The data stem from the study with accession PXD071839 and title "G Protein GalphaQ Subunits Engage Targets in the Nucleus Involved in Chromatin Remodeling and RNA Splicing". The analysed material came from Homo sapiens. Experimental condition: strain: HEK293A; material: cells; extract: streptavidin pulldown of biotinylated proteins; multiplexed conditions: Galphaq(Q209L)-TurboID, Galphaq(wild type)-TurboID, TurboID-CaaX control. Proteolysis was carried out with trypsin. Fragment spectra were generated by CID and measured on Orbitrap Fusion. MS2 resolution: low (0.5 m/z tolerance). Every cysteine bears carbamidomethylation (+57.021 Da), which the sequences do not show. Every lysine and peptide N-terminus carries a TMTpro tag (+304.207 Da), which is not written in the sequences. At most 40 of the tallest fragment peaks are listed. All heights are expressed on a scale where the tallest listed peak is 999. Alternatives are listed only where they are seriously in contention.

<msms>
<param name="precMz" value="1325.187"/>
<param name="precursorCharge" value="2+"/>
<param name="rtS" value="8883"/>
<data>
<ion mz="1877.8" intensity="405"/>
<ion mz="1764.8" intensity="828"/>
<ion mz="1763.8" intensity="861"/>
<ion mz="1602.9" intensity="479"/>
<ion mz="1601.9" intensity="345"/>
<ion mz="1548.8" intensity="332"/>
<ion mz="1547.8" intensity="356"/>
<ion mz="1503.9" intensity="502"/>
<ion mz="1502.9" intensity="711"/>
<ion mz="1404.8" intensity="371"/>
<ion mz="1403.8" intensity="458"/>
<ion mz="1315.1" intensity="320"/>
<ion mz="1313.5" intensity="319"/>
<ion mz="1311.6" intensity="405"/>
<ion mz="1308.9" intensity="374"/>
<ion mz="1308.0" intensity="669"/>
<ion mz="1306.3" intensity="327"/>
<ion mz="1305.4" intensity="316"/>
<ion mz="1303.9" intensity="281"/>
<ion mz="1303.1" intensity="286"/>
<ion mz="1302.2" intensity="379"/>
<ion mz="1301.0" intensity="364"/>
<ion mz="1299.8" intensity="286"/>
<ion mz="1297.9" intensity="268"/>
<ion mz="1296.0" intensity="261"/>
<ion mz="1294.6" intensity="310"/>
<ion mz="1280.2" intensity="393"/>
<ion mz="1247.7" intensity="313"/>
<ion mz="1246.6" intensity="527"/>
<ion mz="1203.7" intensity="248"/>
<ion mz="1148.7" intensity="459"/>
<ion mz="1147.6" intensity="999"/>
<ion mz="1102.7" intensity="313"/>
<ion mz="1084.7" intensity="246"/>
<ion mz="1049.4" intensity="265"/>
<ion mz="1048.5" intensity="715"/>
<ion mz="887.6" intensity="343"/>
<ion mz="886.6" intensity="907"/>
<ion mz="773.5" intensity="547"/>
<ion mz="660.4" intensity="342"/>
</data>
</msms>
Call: INQLISETEAVVTNELEDGDR - fairly confident
Formula: C105[13C]7H186N28[15N]2O43; Explained intensity: 63%; Bond coverage: 8 of 20; Protein: Solute carrier family 53 member 1 (XPR1, Q9UBH6); Position in protein: 191-211; Protein's organism: Homo sapiens
Peak annotations: y10 1147.6, b5 886.6, y16 1763.8, y16 iso1 1764.8, y9 1048.5, b11 1502.9, b4 773.5, y11 1246.6, b11 iso1 1503.9, y10 iso1 1148.7, b10 1403.8, b10 iso1 1404.8, y14 1547.8, b12 1601.9, b5 iso1 887.6, b3 660.4, y14 iso1 1548.8, y11 iso1 1247.7, b7 1102.7, y9 iso1 1049.4, b8 1203.7, b7-H2O 1084.7